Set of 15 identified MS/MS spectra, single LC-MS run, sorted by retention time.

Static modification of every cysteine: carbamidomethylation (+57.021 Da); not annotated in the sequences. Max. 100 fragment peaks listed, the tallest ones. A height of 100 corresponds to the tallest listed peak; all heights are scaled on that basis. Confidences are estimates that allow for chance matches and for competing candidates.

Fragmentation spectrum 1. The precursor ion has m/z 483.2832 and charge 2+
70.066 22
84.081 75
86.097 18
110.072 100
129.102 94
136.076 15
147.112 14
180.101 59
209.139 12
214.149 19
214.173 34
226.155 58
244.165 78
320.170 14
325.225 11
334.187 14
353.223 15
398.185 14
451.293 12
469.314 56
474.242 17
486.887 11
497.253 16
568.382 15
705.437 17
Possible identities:
- LM(+15.99)HVPKPK (prob. 99%)
Calculated monoisotopic mass: 964.5528 Da
Explained intensity: 76%
Protein match: Ribosomal protein (DPMN_054621, A0A9D4CQ79)
Precursor neutral mass: 964.552 Da
Interpreted peaks: Imm-P (70.066), Imm-K-NH3 (84.081), Imm-L/I (86.097), Imm-H (110.072), y1-H2O (129.102), y1 (147.112), y2-H2O (226.155), y2 (244.165), VPK internal (325.225), b3-CH4SO (334.187), y6^2+ (353.223), b3 (398.185), y4 (469.314), b4 (497.253), y5 (568.382), y6 (705.437)

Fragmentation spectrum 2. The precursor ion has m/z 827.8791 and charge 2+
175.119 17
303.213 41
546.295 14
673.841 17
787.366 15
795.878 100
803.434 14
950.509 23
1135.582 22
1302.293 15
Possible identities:
- DEM(+15.99)QGQFKENEKR (prob. 99%)
Calculated monoisotopic mass: 1653.7417 Da
Explained intensity: 83%
Protein match: Myosin motor domain-containing protein (DPMN_026642, A0A9D4RDQ0)
Precursor neutral mass: 1653.744 Da
Interpreted peaks: y1 (175.119), y2 (303.213), y4 (546.295), p-CH4SO^2+ (795.878), y6 (803.434), y7 (950.509), y9 (1135.582)

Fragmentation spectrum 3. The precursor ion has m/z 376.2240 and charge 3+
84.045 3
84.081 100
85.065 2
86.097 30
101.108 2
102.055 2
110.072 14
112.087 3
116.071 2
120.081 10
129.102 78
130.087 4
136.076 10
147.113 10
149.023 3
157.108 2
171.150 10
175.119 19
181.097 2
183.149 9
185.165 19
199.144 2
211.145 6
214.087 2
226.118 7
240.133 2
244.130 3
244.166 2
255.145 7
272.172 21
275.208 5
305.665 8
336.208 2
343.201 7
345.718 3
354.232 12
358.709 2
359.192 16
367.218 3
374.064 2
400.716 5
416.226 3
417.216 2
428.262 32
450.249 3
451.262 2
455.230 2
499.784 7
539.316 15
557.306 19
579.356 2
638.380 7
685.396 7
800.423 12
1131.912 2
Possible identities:
- KVVDKEGVPR (prob. 99%)
Calculated monoisotopic mass: 1125.6506 Da
Explained intensity: 45%
Protein match: Eukaryotic translation initiation factor 3 subunit C (DPMN_006469, A0A9D4MRZ6)
Precursor neutral mass: 1125.650 Da
Interpreted peaks: Imm-E-H2O (84.045), Imm-K-NH3 (84.081), a1 (101.108), Imm-E (102.055), Imm-R-NH3 (112.087), y1-H2O (157.108), y1 (175.119), b2-NH3 (211.145), y2-NH3 (255.145), y2 (272.172), y6^2+ (343.201), y7^2+ (400.716), y4 (428.262), y8^2+ (450.249), y9^2+ (499.784), y5 (557.306), y6 (685.396), y7 (800.423)

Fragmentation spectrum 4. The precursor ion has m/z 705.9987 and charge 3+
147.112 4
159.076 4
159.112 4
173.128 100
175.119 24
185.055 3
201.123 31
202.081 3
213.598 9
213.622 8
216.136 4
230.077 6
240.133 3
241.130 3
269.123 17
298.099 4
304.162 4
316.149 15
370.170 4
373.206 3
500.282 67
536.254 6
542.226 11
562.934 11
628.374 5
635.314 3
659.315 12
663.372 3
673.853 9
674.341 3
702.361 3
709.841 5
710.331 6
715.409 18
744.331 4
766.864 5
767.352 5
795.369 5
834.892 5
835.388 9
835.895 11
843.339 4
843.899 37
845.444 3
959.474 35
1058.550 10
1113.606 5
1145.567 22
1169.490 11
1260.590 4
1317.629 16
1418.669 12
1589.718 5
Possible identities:
- TVDNPGNTGDSVDESKPVER (prob. 99%)
Calculated monoisotopic mass: 2114.9716 Da
Explained intensity: 79%
Protein match: SAM domain-containing protein (DPMN_014139, A0A9D4S2F3)
Precursor neutral mass: 2114.974 Da
Interpreted peaks: TG internal (159.076), a2 (173.128), y1 (175.119), b2 (201.123), DN-CO internal (202.081), SK internal (216.136), DN internal (230.077), NPG internal (269.123), y2 (304.162), b3 (316.149), PGNT internal (370.170), y4 (500.282), y5 (628.374), y12^2+ (659.315), y13^2+ (709.841), y6 (715.409), y14^2+ (766.864), y15^2+ (795.369), y16-H2O^2+ (834.892), y16-NH3^2+ (835.388), y16-NH3^2+ iso1 (835.895), y16^2+ (843.899), y8 (959.474), y9 (1058.550), y10 (1145.567), y11 (1260.590), y12 (1317.629), y13 (1418.669), y15 (1589.718)

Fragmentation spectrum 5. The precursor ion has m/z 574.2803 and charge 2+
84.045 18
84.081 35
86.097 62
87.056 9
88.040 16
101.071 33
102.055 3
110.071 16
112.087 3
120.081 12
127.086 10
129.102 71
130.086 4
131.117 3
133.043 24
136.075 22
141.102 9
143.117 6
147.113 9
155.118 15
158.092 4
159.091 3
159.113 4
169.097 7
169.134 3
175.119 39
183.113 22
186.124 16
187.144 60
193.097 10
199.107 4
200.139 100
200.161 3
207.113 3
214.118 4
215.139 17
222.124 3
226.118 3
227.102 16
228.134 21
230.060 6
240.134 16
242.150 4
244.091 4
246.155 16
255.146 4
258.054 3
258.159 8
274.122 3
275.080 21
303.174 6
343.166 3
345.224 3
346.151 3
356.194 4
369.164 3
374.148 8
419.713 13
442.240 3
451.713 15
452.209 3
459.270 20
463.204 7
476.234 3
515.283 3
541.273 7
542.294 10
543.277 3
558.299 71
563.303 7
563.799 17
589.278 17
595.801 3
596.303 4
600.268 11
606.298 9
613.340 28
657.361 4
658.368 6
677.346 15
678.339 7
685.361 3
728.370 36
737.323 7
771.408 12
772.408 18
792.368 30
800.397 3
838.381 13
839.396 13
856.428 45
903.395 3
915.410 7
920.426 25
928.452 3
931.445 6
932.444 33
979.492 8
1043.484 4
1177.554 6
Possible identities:
- NLQDAM(+15.99)NVAR (prob. 99%)
Calculated monoisotopic mass: 1146.5452 Da
Explained intensity: 42%
Precursor neutral mass: 1146.546 Da
Interpreted peaks: Imm-Q-NH3 (84.045), Imm-L/I (86.097), a1 (87.056), Imm-D (88.040), Imm-Q (101.071), Imm-R-NH3 (112.087), y1-NH3 (158.092), y1 (175.119), a2 (200.139), b2 (228.134), y2 (246.155), y3 (345.224), b3 (356.194), y4-NH3 (442.240), y8-H2O^2+ (451.713), y8-NH3^2+ (452.209), y4 (459.270), y5-NH3 (589.278), y5 (606.298), y6-CH4SO (613.340), y6 (677.346), y7-CH4SO (728.370), y7 (792.368), y8-CH4SO (856.428), y8-NH3 (903.395), y8 (920.426)

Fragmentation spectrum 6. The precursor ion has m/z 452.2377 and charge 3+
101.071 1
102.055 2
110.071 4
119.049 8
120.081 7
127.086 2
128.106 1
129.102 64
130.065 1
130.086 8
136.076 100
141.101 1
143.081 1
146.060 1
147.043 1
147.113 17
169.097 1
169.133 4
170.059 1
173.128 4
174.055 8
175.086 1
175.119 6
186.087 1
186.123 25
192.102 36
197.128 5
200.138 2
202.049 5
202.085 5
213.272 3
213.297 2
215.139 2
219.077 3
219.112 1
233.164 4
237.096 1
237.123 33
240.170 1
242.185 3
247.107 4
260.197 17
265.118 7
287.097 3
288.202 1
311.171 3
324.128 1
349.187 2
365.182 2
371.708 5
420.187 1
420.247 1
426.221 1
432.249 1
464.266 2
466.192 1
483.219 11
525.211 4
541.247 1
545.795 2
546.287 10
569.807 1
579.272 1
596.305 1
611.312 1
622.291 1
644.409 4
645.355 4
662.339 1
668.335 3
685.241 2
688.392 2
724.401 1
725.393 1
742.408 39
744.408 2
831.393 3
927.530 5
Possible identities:
- YTYGKPVNGDLK (prob. 99%)
Calculated monoisotopic mass: 1353.6929 Da
Explained intensity: 71%
Protein match: Alpha-2-macroglobulin (DPMN_107739, A0A9D4K7I7)
Precursor neutral mass: 1353.691 Da
Interpreted peaks: y1-H2O (129.102), y1-NH3 (130.086), Imm-Y (136.076), y1 (147.113), PV-CO internal (169.133), GK internal (186.123), PV internal (197.128), a2 (237.123), y2-H2O (242.185), b2-H2O (247.107), y2 (260.197), b2 (265.118), NGD internal (287.097), PVN internal (311.171), YGK internal (349.187), y7^2+ (371.708), y4 (432.249), y9^2+ (464.266), PVNGD internal (483.219), y10^2+ (545.795), y5 (546.287), PVNGDL internal (596.305), y6 (645.355), y7-H2O (724.401), y7 (742.408), y9 (927.530)

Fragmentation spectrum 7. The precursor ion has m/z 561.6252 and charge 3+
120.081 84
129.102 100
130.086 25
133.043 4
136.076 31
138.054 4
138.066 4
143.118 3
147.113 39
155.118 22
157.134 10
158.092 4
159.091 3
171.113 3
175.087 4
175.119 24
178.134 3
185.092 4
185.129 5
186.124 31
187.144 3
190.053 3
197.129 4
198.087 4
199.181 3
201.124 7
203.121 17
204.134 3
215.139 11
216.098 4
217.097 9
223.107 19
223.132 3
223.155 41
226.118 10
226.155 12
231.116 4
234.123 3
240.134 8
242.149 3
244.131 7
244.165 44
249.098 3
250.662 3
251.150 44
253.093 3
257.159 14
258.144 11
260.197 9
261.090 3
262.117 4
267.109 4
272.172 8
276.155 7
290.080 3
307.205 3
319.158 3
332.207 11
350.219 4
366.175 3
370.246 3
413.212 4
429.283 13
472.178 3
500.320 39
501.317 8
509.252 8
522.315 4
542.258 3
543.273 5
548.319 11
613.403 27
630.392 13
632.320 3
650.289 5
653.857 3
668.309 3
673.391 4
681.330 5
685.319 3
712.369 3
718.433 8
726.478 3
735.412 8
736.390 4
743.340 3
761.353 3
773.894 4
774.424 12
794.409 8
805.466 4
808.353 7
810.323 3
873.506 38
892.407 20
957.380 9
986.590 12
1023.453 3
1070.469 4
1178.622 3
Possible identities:
- FNDKYCELLAGKPK (prob. 99%)
Calculated monoisotopic mass: 1681.8498 Da
Explained intensity: 44%
Protein match: Caspase family p20 domain-containing protein (DPMN_035546, A0A9D4M9V7)
Precursor neutral mass: 1681.854 Da
Interpreted peaks: Imm-F (120.081), y1-H2O (129.102), y1-NH3 (130.086), Imm-C(cam) (133.043), Imm-Y (136.076), y1 (147.113), y2-H2O (226.155), a2 (234.123), y5-NH3^2+ (242.149), y2 (244.165), y5^2+ (250.662), AGK internal (257.159), b2 (262.117), y6^2+ (307.205), LAGK internal (370.246), y4 (429.283), y5 (500.320), y6 (613.403), b5-H2O (650.289), y11^2+ (653.857), b5 (668.309), y7 (726.478), b6-H2O (810.323), b7 (957.380), b8 (1070.469), y10 (1178.622)

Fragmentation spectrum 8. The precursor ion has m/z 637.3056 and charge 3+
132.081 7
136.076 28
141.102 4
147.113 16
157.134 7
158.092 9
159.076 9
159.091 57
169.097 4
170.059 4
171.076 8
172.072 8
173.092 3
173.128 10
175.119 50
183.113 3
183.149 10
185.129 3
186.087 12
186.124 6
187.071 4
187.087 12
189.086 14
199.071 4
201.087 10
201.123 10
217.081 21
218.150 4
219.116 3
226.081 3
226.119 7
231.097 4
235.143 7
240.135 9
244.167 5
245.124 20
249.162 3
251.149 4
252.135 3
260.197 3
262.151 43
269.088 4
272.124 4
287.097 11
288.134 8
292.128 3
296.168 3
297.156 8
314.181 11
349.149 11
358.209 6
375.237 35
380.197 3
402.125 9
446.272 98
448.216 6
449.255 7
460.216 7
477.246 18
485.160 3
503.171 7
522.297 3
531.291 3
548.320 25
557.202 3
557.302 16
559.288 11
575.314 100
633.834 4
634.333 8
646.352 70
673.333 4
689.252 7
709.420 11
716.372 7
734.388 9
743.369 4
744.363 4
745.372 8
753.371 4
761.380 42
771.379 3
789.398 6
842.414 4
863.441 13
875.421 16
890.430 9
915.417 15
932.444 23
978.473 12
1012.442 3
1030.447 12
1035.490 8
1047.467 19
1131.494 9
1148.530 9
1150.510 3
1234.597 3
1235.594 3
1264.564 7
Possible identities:
- KGQYVWTDGNDAEAISR (prob. 99%)
Calculated monoisotopic mass: 1908.8966 Da
Explained intensity: 78%
Precursor neutral mass: 1908.895 Da
Interpreted peaks: Imm-Y (136.076), AI-CO internal (157.134), y1-NH3 (158.092), DA-CO internal (159.076), Imm-W (159.091), b2-NH3 (169.097), GN internal (172.072), AE-CO internal (173.092), IS-CO internal (173.128), y1 (175.119), IS-H2O internal (183.113), AI internal (185.129), GQ internal (186.087), b2 (186.124), DA internal (187.071), TD-CO internal (189.086), TD-H2O internal (199.071), AE internal (201.087), IS internal (201.123), TD internal (217.081), y2-NH3 (245.124), y2 (262.151), AEA internal (272.124), DGN internal (287.097), WT internal (288.134), QY internal (292.128), b3-H2O (296.168), b3-NH3 (297.156), b3 (314.181), GQY internal (349.149), y3-NH3 (358.209), y3 (375.237), DGND internal (402.125), y4 (446.272), GQYV internal (448.216), b4-NH3 (460.216), b4 (477.246), y5-H2O (557.302), b5-NH3 (559.288), y5 (575.314), y6 (646.352), y7-H2O (743.369), b6-NH3 (745.372), y7 (761.380), b7 (863.441), y8 (875.421), y9-NH3 (915.417), y9 (932.444), b8 (978.473), y10-NH3 (1030.447), b9 (1035.490), y10 (1047.467), y11-NH3 (1131.494), y11 (1148.530), b11 (1264.564)

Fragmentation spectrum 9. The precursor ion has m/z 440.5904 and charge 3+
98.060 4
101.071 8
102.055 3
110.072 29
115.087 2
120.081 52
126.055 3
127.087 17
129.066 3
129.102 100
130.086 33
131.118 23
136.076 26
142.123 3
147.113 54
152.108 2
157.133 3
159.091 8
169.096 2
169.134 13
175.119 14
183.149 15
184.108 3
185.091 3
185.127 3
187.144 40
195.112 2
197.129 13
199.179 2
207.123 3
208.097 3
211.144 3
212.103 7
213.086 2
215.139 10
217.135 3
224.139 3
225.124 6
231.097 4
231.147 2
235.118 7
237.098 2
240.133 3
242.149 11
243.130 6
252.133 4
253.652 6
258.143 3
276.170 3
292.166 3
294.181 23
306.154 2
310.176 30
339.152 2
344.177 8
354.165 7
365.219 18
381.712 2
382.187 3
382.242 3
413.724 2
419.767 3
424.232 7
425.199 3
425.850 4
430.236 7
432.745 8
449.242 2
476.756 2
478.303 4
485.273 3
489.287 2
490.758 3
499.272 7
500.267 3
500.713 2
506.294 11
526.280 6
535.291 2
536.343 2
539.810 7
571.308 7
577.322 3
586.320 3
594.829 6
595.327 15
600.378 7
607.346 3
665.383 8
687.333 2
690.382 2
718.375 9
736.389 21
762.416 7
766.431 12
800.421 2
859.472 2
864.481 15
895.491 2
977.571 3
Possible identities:
- IQTLKEELAFK (prob. 99%)
Calculated monoisotopic mass: 1318.7497 Da
Explained intensity: 46%
Protein match: IF rod domain-containing protein (DPMN_107716, A0A9D4QLA8)
Precursor neutral mass: 1318.749 Da
Interpreted peaks: Imm-Q (101.071), Imm-E (102.055), Imm-F (120.081), y1-H2O (129.102), y1-NH3 (130.086), y1 (147.113), b2-H2O (224.139), b2-NH3 (225.124), b2 (242.149), y2-H2O (276.170), y2 (294.181), y3 (365.219), y7-NH3^2+ (424.232), y7^2+ (432.745), y4 (478.303), y8^2+ (489.287), y9^2+ (539.810), y10-H2O^2+ (594.829), y10-NH3^2+ (595.327), y5 (607.346), y6-H2O (718.375), y6 (736.389), y7 (864.481), y8 (977.571)

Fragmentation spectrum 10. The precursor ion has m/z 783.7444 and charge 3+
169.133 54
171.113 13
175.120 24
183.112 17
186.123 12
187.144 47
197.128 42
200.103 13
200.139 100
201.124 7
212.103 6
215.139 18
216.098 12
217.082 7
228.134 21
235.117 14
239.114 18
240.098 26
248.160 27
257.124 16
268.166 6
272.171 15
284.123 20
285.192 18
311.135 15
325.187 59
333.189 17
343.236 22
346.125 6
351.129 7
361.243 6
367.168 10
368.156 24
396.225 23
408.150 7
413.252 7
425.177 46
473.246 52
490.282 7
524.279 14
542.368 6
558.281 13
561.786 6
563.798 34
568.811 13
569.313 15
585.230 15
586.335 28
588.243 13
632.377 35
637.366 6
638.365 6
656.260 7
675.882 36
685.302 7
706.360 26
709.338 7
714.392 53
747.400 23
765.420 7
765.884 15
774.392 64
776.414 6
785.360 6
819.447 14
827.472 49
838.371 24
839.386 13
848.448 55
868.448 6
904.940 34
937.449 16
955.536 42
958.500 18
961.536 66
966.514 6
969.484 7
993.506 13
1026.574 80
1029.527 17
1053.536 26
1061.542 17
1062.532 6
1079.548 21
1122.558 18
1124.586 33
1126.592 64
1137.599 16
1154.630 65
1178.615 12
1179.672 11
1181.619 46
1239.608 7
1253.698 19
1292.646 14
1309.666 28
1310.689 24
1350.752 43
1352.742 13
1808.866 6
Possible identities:
- NIGKKPPNFNDASFISEEITK (prob. 99%)
Calculated monoisotopic mass: 2348.2012 Da
Explained intensity: 18%
Protein match: ATP synthase subunit gamma (DPMN_016351, A0A9D4N9K0)
Precursor neutral mass: 2348.211 Da
Interpreted peaks: a2 (200.139), b2 (228.134), y2 (248.160), y3-H2O (343.236), y3 (361.243), b4-NH3 (396.225), b4 (413.252), y4 (490.282), y6 (706.360), b14^2+ (765.884), y7 (819.447), y16^2+ (904.940), y8 (966.514), y9 (1053.536), y19^2+ (1061.542), y10 (1124.586), y11 (1239.608), y16 (1808.866)

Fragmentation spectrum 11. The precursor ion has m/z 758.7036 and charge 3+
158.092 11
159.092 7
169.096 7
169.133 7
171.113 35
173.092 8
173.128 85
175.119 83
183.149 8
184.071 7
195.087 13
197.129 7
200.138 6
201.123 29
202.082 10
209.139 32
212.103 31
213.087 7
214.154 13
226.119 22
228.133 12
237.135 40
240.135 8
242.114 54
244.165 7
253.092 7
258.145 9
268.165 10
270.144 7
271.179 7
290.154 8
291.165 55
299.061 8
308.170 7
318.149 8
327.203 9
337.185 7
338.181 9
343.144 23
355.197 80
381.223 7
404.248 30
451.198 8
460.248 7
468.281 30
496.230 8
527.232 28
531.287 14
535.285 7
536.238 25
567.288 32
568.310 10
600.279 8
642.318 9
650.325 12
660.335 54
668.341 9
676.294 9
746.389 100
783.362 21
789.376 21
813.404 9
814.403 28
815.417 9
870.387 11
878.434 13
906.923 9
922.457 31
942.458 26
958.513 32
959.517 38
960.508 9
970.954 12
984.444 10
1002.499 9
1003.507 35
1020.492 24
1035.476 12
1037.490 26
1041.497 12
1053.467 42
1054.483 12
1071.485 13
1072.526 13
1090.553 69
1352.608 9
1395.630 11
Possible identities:
- HVTGTATDSNSLSGSLPNMLGSK (prob. 99%)
Calculated monoisotopic mass: 2273.0958 Da
Explained intensity: 41%
Protein match: WH1 domain-containing protein (DPMN_046283, A0A9D4I0E7)
Precursor neutral mass: 2273.089 Da
Interpreted peaks: a2 (209.139), b2 (237.135), VTG-H2O internal (240.135), VTG internal (258.145), y3 (291.165), b3 (338.181), PNM internal (343.144), GSLP internal (355.197), y4 (404.248), b11-H2O^2+ (527.232), y5 (535.285), b11^2+ (536.238), b6 (567.288), PNMLGS internal (600.279), b7-H2O (650.325), b7 (668.341), y7 (746.389), b8 (783.362), b17^2+ (813.404), b9 (870.387), b10 (984.444), y10 (1003.507), b11-H2O (1053.467), b11 (1071.485), y11-H2O (1072.526), y11 (1090.553)
Further peaks fit a co-eluting peptide: AVVQYREEETM(+15.99)YVEALGDR/3 at m/z 758.70, with b2 (171.113), y1 (175.119), y4 (460.248), y5 (531.287), y6 (660.335), y8 (922.457), b11 (1352.608)

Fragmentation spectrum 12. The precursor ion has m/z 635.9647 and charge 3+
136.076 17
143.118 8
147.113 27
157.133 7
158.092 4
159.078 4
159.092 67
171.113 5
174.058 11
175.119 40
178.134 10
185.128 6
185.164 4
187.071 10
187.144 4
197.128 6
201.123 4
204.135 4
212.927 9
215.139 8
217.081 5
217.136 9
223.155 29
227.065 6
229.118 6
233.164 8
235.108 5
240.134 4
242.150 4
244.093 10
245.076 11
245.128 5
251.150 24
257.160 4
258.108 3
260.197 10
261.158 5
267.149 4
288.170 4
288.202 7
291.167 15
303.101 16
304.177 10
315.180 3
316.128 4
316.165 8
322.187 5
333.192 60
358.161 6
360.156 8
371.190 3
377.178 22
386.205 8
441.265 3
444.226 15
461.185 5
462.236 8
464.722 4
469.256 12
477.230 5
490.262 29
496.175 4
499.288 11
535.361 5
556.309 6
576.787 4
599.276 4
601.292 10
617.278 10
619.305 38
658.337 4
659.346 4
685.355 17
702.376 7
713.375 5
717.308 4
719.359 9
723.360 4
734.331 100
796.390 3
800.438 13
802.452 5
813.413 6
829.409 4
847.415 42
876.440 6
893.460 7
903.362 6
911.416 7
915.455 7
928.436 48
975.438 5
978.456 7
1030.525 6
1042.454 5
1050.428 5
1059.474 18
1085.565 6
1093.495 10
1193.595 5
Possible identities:
- KQELGEQDMIDELSDR (prob. 99%)
Calculated monoisotopic mass: 1904.8786 Da
Explained intensity: 46%
Protein match: Caspase-8 (DPMN_182807, A0A9D4DGD4)
Precursor neutral mass: 1904.872 Da
Interpreted peaks: LG-CO internal (143.118), y1-NH3 (158.092), LG internal (171.113), y1 (175.119), GE internal (187.071), LS internal (201.123), DE-CO internal (217.081), DE-H2O internal (227.065), ID internal (229.118), b2-NH3 (240.134), QD internal (244.093), DE internal (245.076), b2 (257.160), QE internal (258.108), IDE internal (358.161), DMI internal (360.156), QEL internal (371.190), y3 (377.178), b3 (386.205), b8^2+ (464.722), y4 (490.262), b4 (499.288), b5 (556.309), y5-H2O (601.292), y5 (619.305), b6 (685.355), y6-NH3 (717.308), y6 (734.331), b7-NH3 (796.390), b7 (813.413), y7-H2O (829.409), y7 (847.415), b8-NH3 (911.416), b8 (928.436), y8 (978.456), b9-NH3 (1042.454), b9 (1059.474)

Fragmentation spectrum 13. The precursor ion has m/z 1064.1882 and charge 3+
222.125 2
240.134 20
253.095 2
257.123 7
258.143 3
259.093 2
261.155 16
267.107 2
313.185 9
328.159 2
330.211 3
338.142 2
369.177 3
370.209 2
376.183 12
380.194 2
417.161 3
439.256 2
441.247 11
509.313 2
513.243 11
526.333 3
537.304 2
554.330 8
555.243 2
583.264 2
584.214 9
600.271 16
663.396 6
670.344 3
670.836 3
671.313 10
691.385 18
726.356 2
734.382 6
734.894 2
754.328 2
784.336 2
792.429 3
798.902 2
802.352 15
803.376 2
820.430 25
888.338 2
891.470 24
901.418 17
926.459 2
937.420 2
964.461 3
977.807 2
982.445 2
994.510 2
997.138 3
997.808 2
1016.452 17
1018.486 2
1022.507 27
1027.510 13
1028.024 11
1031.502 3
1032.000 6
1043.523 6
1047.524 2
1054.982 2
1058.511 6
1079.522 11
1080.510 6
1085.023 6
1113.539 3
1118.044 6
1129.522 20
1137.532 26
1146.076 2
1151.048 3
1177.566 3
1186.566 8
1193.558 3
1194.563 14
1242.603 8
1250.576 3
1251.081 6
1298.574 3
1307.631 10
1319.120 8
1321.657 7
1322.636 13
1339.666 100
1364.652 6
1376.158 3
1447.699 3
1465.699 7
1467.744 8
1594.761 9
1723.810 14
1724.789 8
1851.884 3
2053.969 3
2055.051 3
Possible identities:
- LAQQLHEAMDGLGTEEKPIIDVMASHDNK (prob. 99%)
Calculated monoisotopic mass: 3189.5434 Da
Explained intensity: 82%
Precursor neutral mass: 3189.543 Da
Interpreted peaks: EK-H2O internal (240.134), y4^2+ (257.123), EK internal (258.143), EE internal (259.093), y2 (261.155), HE internal (267.107), b3 (313.185), AQQ internal (328.159), HEA internal (338.142), QQL internal (370.209), y3 (376.183), LHE internal (380.194), GTEE internal (417.161), PIID internal (439.256), b4 (441.247), y4 (513.243), a5 (526.333), b5-NH3 (537.304), b5 (554.330), y5 (600.271), a6 (663.396), y12^2+ (670.344), y6 (671.313), b6 (691.385), y13^2+ (734.382), y7-H2O (784.336), a7 (792.429), y14^2+ (798.902), y7 (802.352), b7 (820.430), b8 (891.470), y8 (901.418), b17^2+ (926.459), a9 (994.510), y9 (1016.452), b9 (1022.507), y19^2+ (1027.510), b19^2+ (1031.502), b19^2+ iso1 (1032.000), p-NH3^3+ (1058.511), y20^2+ (1085.023), y10 (1129.522), b10 (1137.532), y22-NH3^2+ (1177.566), b11 (1194.563), y11 (1242.603), y23^2+ (1250.576), y23^2+ iso1 (1251.081), b12 (1307.631), y24^2+ (1319.120), y12-H2O (1321.657), y12-NH3 (1322.636), y12 (1339.666), b13 (1364.652), b14-H2O (1447.699), b14 (1465.699), y13 (1467.744), b15 (1594.761), b16 (1723.810), b17 (1851.884)

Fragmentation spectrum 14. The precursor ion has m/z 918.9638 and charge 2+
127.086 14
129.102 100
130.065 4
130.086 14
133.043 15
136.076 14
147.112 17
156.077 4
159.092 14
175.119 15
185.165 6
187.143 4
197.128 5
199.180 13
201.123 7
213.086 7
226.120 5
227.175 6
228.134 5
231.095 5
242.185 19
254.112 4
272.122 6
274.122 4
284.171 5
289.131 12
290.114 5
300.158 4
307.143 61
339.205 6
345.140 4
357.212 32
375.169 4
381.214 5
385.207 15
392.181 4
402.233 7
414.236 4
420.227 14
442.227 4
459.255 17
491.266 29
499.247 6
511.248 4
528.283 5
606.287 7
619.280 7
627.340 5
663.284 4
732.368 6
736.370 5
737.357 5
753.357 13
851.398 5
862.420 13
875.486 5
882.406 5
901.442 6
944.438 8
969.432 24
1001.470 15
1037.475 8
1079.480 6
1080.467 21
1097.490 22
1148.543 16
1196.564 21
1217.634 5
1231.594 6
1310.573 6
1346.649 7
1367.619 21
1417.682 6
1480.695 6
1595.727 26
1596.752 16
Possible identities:
- IKDLGNVQSEFDALCK (prob. 99%)
Calculated monoisotopic mass: 1835.9087 Da
Explained intensity: 61%
Protein match: Eukaryotic translation initiation factor 3 subunit C (DPMN_006469, A0A9D4MRZ6)
Precursor neutral mass: 1835.913 Da
Interpreted peaks: y1-H2O (129.102), y1-NH3 (130.086), Imm-C(cam) (133.043), y1 (147.112), VQ internal (228.134), b2 (242.185), LC internal (274.122), y2-H2O (289.131), y2-NH3 (290.114), y2 (307.143), b3-H2O (339.205), QSE internal (345.140), b3 (357.212), KDLG internal (414.236), y3 (420.227), y4 (491.266), y5 (606.287), y6 (753.357), y15^2+ (862.420), y7 (882.406), y8 (969.432), y9-H2O (1079.480), y9-NH3 (1080.467), y9 (1097.490), y10 (1196.564), b12 (1346.649), y12 (1367.619), b13 (1417.682), y13 (1480.695), y14 (1595.727)

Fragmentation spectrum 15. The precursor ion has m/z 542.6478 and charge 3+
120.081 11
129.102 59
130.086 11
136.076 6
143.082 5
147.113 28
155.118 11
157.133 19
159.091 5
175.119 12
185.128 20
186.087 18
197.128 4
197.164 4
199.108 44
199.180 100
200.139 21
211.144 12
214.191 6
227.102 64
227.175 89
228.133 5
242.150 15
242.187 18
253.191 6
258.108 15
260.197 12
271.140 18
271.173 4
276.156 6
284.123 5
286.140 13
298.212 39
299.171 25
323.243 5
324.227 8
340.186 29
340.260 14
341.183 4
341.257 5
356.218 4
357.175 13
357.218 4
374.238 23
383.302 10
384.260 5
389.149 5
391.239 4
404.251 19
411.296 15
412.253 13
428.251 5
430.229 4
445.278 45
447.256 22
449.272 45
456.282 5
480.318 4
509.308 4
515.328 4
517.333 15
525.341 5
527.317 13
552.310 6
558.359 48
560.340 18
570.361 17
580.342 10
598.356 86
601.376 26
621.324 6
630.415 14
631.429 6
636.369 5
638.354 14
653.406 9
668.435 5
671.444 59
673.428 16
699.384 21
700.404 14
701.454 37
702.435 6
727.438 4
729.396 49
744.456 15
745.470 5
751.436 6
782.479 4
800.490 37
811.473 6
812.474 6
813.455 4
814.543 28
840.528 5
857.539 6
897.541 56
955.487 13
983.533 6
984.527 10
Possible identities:
- KLVDAAMPELLANIK (prob. 99%)
Calculated monoisotopic mass: 1624.9222 Da
Explained intensity: 48%
Protein match: Malate dehydrogenase (DPMN_015917, A0A9D4S426)
Precursor neutral mass: 1624.922 Da
Interpreted peaks: y1-H2O (129.102), y1-NH3 (130.086), y1 (147.113), a2 (214.191), b2 (242.187), DAA internal (258.108), y2 (260.197), y5-NH3^2+ (271.173), VDA internal (286.140), LLA internal (298.212), LAN internal (299.171), b3-H2O (323.243), b3-NH3 (324.227), PEL internal (340.186), b3 (341.257), ELL internal (356.218), VDAA internal (357.175), y3-NH3 (357.218), y3 (374.238), DAAM internal (389.149), LLAN internal (412.253), y4-NH3 (428.251), y4 (445.278), y8^2+ (449.272), b4 (456.282), b5-H2O (509.308), b5 (527.317), y5 (558.359), a6 (570.361), b6-H2O (580.342), b6 (598.356), PELLAN internal (638.354), y6 (671.444), b7 (729.396), y7-H2O (782.479), y7 (800.490), y8 (897.541), b9 (955.487)

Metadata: Sample: Dreissena polymorpha. The peptides result from digestion with trypsin. The spectra were recorded on Q Exactive.